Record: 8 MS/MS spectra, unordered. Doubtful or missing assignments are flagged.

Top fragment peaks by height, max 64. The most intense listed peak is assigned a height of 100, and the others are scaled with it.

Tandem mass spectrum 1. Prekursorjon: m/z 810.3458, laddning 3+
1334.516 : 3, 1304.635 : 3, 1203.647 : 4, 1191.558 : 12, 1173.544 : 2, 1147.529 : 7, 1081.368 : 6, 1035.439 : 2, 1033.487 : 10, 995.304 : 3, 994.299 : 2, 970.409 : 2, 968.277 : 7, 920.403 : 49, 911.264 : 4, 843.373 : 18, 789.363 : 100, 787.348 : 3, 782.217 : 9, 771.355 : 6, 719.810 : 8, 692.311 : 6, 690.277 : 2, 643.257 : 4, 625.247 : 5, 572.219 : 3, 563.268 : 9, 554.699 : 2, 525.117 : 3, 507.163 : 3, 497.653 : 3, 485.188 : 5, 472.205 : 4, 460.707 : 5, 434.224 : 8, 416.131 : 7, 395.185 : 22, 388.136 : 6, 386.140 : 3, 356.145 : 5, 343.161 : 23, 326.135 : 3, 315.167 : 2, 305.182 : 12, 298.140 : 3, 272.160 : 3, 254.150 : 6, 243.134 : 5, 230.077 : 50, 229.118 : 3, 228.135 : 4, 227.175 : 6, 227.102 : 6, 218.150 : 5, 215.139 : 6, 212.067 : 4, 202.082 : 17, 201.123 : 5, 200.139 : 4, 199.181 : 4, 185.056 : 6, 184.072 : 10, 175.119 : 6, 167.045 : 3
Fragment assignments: 789.363 y7 | 230.077 b2 | 920.403 y8 | 343.161 b3 | 395.185 y7^2 | 202.082 a2 | 1191.558 y11 | 305.182 y3 | 1033.487 y9 | 563.268 y5 | 782.217 b6 | 434.224 y4 | 692.311 y6 | 388.136 EEE internal | 215.139 TL internal | 227.102 PE internal | 254.150 LGT-H2O internal | 771.355 y7-H2O | 227.175 LL internal | 201.123 y2-NH3 | 485.188 PEEE internal | 218.150 y2 | 460.707 y8^2 | 356.145 PEE internal | 243.134 IE internal | 199.181 LL-CO internal | 911.264 b7 | 472.205 b4 | 200.139 y2-H2O | 643.257 PEEESA internal | 212.067 b2-H2O | 572.219 PEEES internal | 326.135 b3-NH3 | 1304.635 y12 | 272.160 LGT internal | 995.304 b8-H2O isotope | 229.118 DI internal | 1173.544 y11-H2O | 970.409 y17-H2O^2 | 994.299 b8-H2O | 315.167 a3
Candidate: NDIEEQETLLGTIMPEEESAK with an iron(III) ion in place of three protons (+52.911 Da); the site is not settled (fairly confident)

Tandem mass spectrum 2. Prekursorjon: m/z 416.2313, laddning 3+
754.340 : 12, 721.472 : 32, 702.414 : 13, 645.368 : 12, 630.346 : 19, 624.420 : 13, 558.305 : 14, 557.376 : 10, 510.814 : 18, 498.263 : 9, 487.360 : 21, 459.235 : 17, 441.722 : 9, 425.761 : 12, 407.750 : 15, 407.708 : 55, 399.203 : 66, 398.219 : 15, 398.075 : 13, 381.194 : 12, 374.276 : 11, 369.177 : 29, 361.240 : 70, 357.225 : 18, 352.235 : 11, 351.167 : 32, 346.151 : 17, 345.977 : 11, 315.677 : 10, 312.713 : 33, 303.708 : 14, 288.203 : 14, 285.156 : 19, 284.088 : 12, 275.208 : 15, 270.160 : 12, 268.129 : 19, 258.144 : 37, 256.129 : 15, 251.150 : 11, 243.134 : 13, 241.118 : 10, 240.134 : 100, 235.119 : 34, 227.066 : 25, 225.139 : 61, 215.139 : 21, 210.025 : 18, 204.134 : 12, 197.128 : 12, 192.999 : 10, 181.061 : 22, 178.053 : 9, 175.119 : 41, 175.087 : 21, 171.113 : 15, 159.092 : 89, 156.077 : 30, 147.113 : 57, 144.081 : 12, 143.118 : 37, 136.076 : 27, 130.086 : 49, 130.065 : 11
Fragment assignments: 361.240 y6^2 | 147.113 y1 | 130.086 y1-NH3 | 312.713 y5^2 | 721.472 y6 | 227.066 b2 | 487.360 y4 | 268.129 N(-17.03)GL internal | 510.814 y9^2 | 275.208 y2 | 624.420 y5 | 284.088 b3 | 425.761 y7^2 | 374.276 y3
Candidate: EN(-17.03)GLEPHLVKK (leaning)

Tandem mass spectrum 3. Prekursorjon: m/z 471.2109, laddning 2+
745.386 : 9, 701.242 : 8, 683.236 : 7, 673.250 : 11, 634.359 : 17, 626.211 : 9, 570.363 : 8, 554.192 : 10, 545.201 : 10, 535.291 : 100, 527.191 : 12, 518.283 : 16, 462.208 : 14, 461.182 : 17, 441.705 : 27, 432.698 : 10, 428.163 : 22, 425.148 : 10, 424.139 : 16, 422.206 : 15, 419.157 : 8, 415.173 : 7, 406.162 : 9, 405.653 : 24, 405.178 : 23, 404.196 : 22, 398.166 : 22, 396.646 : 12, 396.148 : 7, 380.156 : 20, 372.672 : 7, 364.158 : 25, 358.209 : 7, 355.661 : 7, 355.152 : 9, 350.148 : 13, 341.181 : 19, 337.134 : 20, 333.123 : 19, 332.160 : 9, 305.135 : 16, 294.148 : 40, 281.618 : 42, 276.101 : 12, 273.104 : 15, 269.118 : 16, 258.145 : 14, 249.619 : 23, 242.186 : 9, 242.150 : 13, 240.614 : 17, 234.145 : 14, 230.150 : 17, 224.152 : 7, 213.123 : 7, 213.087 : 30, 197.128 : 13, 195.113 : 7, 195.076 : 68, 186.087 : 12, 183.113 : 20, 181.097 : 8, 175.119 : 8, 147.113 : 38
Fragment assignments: -
Candidate: no reliable match

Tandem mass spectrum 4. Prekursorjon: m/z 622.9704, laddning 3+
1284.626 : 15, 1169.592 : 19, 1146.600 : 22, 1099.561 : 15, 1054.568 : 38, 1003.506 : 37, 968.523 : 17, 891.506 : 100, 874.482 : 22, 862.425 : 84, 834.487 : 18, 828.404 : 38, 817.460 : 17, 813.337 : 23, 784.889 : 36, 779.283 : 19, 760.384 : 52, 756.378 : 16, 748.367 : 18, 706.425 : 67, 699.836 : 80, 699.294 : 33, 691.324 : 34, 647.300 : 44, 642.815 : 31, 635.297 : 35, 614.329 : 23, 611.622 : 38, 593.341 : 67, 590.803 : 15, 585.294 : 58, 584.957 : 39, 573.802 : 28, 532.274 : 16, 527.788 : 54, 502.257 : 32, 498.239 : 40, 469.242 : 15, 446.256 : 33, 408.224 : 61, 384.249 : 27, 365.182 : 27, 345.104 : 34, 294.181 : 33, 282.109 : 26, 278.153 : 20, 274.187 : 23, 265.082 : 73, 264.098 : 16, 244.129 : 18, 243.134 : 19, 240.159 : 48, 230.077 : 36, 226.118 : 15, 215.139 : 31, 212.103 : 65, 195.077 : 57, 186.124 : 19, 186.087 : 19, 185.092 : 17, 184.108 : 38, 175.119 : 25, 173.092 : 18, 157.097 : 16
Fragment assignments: 891.506 y7 | 699.836 y11^2 | 706.425 y5 | 593.341 y4 | 212.103 b2 | 408.224 y3 | 585.294 y15^3 isotope | 195.077 b2-NH3 | 527.788 y8^2 | 584.957 y15^3 | 1054.568 y8 | 828.404 y14^2 | 184.108 a2 | 230.077 ND internal | 784.889 y13^2 | 691.324 y11-NH3^2 | 345.104 NDD internal | 446.256 y7^2 | 294.181 y2 | 642.815 y10^2 | 282.109 b3-NH3 | 813.337 b8 | 874.482 y7-NH3 | 1169.592 y9 | 186.087 GQ internal | 834.487 y6 | 817.460 y6-NH3 | 185.092 PS internal | 157.097 PS-CO internal | 756.378 y12^2 | 469.242 b5 | 1284.626 y10
Candidate: NPSGINDDYGQLK(+57.02)NFK (fairly confident)
Modifications: carbamidomethylation on K13
Molecular formula: C81H123N23O28
Theoretical neutral mass: 1865.8908 Da
Precursor mass error: -0.8 ppm
Order not shown by the fragments: F15-K16

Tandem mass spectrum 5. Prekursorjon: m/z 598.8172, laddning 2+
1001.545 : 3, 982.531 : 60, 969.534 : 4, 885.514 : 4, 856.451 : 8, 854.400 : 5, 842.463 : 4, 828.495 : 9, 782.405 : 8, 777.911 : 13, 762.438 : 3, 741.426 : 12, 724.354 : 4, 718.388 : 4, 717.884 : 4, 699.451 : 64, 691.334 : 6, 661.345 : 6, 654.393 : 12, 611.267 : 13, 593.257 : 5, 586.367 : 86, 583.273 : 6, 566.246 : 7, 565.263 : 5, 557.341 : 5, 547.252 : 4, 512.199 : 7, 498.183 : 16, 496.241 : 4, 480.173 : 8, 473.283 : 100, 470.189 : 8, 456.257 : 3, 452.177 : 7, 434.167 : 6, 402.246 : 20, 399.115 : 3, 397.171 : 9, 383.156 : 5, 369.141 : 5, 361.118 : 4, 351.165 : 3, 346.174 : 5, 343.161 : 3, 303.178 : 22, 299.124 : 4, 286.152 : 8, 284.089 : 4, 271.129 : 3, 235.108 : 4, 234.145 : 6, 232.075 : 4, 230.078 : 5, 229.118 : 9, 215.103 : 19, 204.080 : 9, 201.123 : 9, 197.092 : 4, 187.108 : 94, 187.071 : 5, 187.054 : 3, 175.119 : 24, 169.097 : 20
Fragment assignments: 473.283 y4 | 187.108 a2 | 586.367 y5 | 699.451 y6 | 982.531 y9 | 175.119 y1 | 303.178 y2 | 402.246 y3 | 215.103 b2 | 498.183 b5 | 611.267 b6 | 828.495 y7 | 397.171 N(-17.03)GEL internal | 286.152 y2-NH3 | 480.173 b5-H2O | 470.189 a5 | 583.273 a6 | 383.156 VN(-17.03)GE internal | 187.071 GE internal | 369.141 b4 | 593.257 b6-H2O | 197.092 b2-H2O | 284.089 N(-17.03)GE internal | 885.514 y8 | 724.354 b7 | 456.257 y4-NH3
Candidate: DVN(-17.03)GELIAVQR (fairly confident)
Modifications: ammonia loss on N3
Molecular formula: C51H85N15O18
Theoretical neutral mass: 1195.6197 Da
Precursor mass error: +0.1 ppm
Order not shown by the fragments: D1-V2

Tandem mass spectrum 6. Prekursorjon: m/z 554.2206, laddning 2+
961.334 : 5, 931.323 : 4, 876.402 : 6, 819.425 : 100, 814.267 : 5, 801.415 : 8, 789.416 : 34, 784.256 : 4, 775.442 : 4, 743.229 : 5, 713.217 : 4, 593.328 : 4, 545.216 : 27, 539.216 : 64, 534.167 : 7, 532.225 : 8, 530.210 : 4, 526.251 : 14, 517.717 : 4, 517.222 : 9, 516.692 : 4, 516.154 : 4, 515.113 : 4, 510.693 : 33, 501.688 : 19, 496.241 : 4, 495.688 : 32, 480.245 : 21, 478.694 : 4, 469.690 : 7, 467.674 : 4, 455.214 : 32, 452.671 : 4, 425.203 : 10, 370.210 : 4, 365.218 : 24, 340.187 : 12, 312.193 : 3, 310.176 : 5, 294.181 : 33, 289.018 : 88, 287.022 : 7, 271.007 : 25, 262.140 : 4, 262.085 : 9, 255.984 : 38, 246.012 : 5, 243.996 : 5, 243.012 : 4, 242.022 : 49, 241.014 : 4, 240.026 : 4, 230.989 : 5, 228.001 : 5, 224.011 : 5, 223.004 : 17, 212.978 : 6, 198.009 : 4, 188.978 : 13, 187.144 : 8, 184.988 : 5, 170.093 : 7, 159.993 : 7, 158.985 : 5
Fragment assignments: -
Candidate: no reliable match

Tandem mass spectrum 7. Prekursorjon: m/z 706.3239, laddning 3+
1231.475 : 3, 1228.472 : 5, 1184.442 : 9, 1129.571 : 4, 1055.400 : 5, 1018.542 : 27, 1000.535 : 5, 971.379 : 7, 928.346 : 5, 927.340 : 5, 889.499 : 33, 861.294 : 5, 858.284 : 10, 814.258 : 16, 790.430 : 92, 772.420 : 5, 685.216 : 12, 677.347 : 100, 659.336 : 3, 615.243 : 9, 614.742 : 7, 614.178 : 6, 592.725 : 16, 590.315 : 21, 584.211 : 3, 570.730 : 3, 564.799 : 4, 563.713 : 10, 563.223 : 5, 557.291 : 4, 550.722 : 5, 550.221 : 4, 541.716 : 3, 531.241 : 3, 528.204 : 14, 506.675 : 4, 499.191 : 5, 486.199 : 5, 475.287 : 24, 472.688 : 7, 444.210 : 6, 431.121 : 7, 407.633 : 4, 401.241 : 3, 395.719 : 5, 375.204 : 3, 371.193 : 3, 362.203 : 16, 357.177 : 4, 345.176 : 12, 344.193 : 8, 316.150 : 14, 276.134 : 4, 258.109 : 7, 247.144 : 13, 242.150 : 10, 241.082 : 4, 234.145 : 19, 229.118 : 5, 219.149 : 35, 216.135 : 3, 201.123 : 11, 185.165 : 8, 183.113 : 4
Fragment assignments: 677.347 y6 | 790.430 y7 | 219.149 a2 | 889.499 y8 | 1018.542 y9 | 475.287 y4 | 590.315 y5 | 234.145 y2 | 362.203 y3 | 316.150 ISD internal | 247.144 b2 | 345.176 y3-NH3 | 201.123 IS internal | 242.150 LQ internal | 858.284 b7 | 344.193 y3-H2O | 258.109 QE internal | 444.210 SDLQ internal | 1228.472 b10 | 229.118 EV internal | 772.420 y7-H2O | 1000.535 y9-H2O | 395.719 y7^2 | 276.134 FQ internal | 357.177 QEV internal | 564.799 y10-H2O^2 | 1129.571 y10-NH3 | 183.113 IS-H2O internal | 216.135 y2-H2O | 375.204 b3 | 371.193 ELQ internal | 659.336 y6-H2O
Candidate: VFQTEAELQEVISDLQSK with an iron(III) ion in place of three protons (+52.911 Da); the site is not settled (fairly confident)

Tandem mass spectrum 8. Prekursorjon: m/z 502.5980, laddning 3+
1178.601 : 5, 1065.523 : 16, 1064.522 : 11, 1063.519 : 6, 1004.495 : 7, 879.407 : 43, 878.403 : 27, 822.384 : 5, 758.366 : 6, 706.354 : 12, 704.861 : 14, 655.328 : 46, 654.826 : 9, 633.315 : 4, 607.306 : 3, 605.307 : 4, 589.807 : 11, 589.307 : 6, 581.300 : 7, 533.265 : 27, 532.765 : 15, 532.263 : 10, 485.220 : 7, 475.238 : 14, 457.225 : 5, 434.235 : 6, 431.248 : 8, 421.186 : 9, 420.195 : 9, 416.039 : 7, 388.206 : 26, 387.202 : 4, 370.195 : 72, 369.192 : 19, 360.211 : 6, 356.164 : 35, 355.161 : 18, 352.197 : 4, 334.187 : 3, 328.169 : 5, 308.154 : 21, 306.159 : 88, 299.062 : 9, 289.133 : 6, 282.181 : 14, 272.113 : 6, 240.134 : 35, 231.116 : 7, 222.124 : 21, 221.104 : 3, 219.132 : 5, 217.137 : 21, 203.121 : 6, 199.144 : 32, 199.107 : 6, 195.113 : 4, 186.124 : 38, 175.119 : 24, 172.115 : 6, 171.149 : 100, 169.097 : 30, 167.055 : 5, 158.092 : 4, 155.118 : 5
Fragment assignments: 171.149 a2 | 306.159 y2 | 199.144 b2 | 878.403 y8 | 175.119 y1 | 706.354 y6 | 532.263 y9^2 | 421.186 y3 | 1063.519 y9 | 289.133 y2-NH3 | 605.307 y5 | 158.092 y1-NH3
Candidate: VVMLK(+57.02)GDTALDMR (leaning)

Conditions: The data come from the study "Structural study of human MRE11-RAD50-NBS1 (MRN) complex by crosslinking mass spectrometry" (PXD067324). The sample was sourced from Homo sapiens. Peptides were produced with trypsin as the protease. Acquired on Orbitrap Exploris 480. These are deconvoluted peaks, so an ion of higher charge, the precursor included, can appear at its 1+ m/z.